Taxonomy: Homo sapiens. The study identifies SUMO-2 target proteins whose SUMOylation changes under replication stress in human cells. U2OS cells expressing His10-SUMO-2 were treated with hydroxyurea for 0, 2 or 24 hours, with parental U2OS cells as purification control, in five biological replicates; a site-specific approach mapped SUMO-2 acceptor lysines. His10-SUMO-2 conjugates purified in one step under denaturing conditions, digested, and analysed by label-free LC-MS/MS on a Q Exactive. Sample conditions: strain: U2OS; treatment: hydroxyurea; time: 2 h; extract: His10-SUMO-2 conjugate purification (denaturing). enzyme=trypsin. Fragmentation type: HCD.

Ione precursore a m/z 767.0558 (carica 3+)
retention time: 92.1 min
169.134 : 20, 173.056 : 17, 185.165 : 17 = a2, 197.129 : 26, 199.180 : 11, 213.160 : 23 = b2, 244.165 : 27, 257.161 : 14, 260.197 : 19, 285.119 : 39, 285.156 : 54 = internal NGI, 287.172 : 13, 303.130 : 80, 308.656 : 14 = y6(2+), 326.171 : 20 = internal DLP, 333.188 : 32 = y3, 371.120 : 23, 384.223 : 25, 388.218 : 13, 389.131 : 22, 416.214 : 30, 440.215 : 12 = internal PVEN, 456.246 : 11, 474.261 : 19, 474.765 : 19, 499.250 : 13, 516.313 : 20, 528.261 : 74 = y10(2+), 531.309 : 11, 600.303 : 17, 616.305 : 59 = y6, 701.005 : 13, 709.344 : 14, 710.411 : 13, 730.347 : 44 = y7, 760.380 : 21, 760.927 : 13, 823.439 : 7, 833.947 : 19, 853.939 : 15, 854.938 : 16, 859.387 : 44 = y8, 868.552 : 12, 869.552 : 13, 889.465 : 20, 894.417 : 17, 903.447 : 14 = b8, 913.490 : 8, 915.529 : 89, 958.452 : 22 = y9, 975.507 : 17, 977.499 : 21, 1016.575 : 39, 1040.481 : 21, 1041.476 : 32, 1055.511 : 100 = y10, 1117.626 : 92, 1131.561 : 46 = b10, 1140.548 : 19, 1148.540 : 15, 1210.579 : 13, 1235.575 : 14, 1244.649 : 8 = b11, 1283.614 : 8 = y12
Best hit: VLLNEYNGIDLPVENPADGTR 99%
Modified residues: none | Molecular formula: C100H159N27O35 | Calculated mass: 2298.1492 Da | Precursor mass error: -1.6 ppm | Intensity explained: 36% | Cleavages seen: 10 of 20 | Protein match: PR domain zinc finger protein 2 (PRDM2, Q13029) | Organism: Homo sapiens | Measured neutral mass: 2298.146 Da | Order taken from the database: V1-L2, L3-G8, P16-D18, G19-R21